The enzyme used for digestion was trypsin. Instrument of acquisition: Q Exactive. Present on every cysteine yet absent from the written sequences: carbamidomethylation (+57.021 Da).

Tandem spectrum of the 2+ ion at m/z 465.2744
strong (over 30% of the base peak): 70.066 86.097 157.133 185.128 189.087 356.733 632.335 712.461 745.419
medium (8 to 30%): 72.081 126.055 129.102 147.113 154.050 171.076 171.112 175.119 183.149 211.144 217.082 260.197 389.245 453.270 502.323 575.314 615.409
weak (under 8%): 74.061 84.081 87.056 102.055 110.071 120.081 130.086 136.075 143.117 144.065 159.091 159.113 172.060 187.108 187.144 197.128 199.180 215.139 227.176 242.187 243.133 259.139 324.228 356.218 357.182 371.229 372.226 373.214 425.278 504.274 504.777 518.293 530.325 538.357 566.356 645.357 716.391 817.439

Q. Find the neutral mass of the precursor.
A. 928.534 Da [(m/z − 1.00728) × 2].

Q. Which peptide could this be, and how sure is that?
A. ALLGGELTR - 98%

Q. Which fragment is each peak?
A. immonium T (74.061), immonium L/I (86.097), immonium E (102.055), a2 (157.133), y1 (175.119), b2 (185.128), y2-NH3 (259.139), y3-NH3 (372.226), y7^2 (373.214), y4 (518.293), y5 (575.314), y6 (632.335), y7 (745.419)
Looks chimeric with: ITADLLER, charge 2, m/z 465.77; its peaks: b2 (215.139), y4 (530.325), y5 (645.357), y6 (716.391), y7 (817.439)